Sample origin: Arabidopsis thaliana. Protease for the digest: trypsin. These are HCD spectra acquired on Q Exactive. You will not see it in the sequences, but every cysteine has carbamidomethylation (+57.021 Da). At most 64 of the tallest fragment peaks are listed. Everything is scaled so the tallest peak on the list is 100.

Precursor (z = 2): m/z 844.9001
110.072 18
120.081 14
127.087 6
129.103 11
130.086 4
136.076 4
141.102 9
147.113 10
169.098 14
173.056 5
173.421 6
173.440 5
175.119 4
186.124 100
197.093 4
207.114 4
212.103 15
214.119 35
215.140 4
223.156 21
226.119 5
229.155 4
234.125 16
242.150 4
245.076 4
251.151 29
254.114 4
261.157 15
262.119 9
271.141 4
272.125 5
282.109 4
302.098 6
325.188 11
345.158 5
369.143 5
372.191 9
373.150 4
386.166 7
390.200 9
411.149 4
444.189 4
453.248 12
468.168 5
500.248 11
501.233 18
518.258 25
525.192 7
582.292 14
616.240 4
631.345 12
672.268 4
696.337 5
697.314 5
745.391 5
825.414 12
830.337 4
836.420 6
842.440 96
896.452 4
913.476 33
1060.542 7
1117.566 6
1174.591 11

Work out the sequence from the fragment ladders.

The precursor is at m/z 844.9001, its charge is 2+, and its neutral mass is 1687.786 Da.

Beginning at water plus a proton (19.018), read the y ions from the C-terminus:
y1 147.113: +128.095 = K
y2 261.157: +114.044 = N
y3 390.200: +129.043 = E
y4 518.258: +128.058 = Q
y5 631.345: +113.087 = L/I
y6 745.391: +114.046 = N
y7 842.440: +97.049 = P
y8 913.476: +71.036 = A
y9 1060.542: +147.066 = F
y10 1117.566: +57.024 = G
y11 1174.591: +57.025 = G
End of the y ladder to MH+: 514.20 = a gap, left open

Starting from a proton (1.007), the b series reads from the N-terminus:
b2 214.119: +213.112 = a gap that could be G + R, or N + V
b3 271.141: +57.022 = G
b4 386.166: +115.025 = D

b 386.166 plus y 1174.591 differs from the neutral mass plus two protons by 129.04 = E

That gives [213.112]GDEGGFAPNLQENK; these steps do not settle the rest. Each L may be isoleucine.

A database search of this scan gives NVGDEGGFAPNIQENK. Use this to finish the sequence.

NV accounts for the 213.112 gap (calc. 213.111).
Total: 1687.780 Da calculated, 1687.786 Da from the precursor.

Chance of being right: 0.99
Identified fragments: a2+ (186.124); y7+ (842.440); b2+ (214.119); y8+ (913.476); y4+ (518.258); y4-NH3+ (501.233); PN internal (212.103); y2+ (261.157); AP internal (169.098); imm(F) (120.081); PNIQE internal (582.292); PNIQ internal (453.248); y5+ (631.345); y7-NH3+ (825.414); y11+ (1174.591); y1-H2O+ (129.103); PNI internal (325.188); y4-H2O+ (500.248); y1+ (147.113); AP-CO internal (141.102); y3-H2O+ (372.191); GGF internal (262.119); y3+ (390.200); b4+ (386.166); y9+ (1060.542); y10+ (1117.566); GDE internal (302.098); y6+ (745.391); PNIQEN internal (696.337); b4-NH3+ (369.143); GD internal (173.056); VGD internal (272.125); b2-NH3+ (197.093); y8-NH3+ (896.452); DE internal (245.076); b9-NH3+ (830.337); b3-NH3+ (254.114); b3+ (271.141); y1-NH3+ (130.086); IQ internal (242.150)